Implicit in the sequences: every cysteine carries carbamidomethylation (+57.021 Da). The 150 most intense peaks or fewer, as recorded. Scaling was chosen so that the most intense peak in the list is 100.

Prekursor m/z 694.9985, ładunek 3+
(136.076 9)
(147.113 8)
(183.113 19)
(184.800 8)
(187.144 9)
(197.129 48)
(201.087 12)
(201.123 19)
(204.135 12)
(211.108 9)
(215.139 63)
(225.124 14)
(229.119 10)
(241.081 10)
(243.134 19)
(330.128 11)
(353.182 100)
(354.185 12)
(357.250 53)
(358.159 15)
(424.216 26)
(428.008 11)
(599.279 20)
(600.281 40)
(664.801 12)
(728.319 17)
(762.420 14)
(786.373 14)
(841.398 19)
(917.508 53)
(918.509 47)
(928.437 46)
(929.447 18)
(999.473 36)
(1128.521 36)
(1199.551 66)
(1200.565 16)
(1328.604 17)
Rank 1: ELQAALEEAEASLEHEEGK
Confidence: 50%
Competing matches: EIQAALEEAEASLEHEEGK - 50%
Leucine and isoleucine cannot be told apart here.
Precursor neutral mass: 2081.974 Da
Interpreted peaks under the best match: y1 = 147.113 | internal SL-H2O = 183.113 | internal EA = 201.087 | internal SL = 201.123 | y2 = 204.135 | a2 = 215.139 | b2-H2O = 225.124 | b2 = 243.134 | internal EEA = 330.128 | b3-H2O = 353.182 | b3-H2O 13C = 354.185 | b4-H2O = 424.216 | y5 = 599.279 | y11++ = 600.281 | y12++ = 664.801 | y6 = 728.319 | y7 = 841.398 | y8 = 928.437 | y8 13C = 929.447 | y9 = 999.473 | y10 = 1128.521 | y11 = 1199.551 | y11 13C = 1200.565 | y12 = 1328.604

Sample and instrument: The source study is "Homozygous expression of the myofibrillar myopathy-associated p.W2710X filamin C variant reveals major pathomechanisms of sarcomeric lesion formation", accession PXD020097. Sample source (organism): Mus musculus. Recorded for this sample: material: soleus muscle fiber sarcoplasm, laser-microdissected; extract: tryptic digest. Protein digestion was performed with trypsin. Note that the instrument was Q Exactive.